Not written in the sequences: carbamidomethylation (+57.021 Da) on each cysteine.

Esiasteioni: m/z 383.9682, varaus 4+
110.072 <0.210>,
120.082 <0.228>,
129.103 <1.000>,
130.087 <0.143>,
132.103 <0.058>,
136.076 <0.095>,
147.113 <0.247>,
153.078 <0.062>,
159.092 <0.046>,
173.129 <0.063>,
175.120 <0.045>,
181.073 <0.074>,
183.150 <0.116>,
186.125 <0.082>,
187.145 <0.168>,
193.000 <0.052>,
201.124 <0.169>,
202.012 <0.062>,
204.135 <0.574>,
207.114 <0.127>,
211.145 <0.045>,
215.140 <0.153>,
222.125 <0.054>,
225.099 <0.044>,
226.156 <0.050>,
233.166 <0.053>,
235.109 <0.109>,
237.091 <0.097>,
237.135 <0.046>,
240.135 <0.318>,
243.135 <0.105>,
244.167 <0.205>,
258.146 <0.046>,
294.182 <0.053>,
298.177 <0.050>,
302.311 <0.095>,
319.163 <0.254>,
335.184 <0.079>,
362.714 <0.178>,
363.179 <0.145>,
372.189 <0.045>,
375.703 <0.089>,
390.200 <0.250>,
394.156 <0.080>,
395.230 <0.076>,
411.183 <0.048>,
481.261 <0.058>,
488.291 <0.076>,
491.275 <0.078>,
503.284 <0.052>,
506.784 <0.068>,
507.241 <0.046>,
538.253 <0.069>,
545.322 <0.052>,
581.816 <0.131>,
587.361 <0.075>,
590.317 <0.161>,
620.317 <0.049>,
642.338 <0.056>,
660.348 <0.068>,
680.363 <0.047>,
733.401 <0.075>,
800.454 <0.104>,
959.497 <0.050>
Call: IEKPGAHPLSLADGK (prob. 99%)
Chemical formula: C68H113N19O21; Error: +5.1 ppm; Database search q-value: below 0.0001; Protein's organism: Bos taurus; Residues the ladder does not order: I1-E2, P4-H7, P8-L9
Interpreted peaks: {"129.103": "y1-H2O", "204.135": "y2", "319.163": "y3", "390.200": "y4", "147.113": "y1", "110.072": "imm(H)", "590.317": "y6", "215.140": "a2", "363.179": "internal-PGAH", "130.087": "y1-NH3", "581.816": "y12++", "243.135": "b2", "800.454": "y8", "186.125": "y2-H2O", "733.401": "b7", "506.784": "b10-H2O++", "503.284": "y5", "298.177": "internal-PLS", "372.189": "y4-H2O"}

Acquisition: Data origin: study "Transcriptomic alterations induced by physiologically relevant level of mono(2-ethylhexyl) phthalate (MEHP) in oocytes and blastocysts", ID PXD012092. The sample was taken from Bos taurus. The digesting enzyme was trypsin. The mass spectrometer was Q Exactive.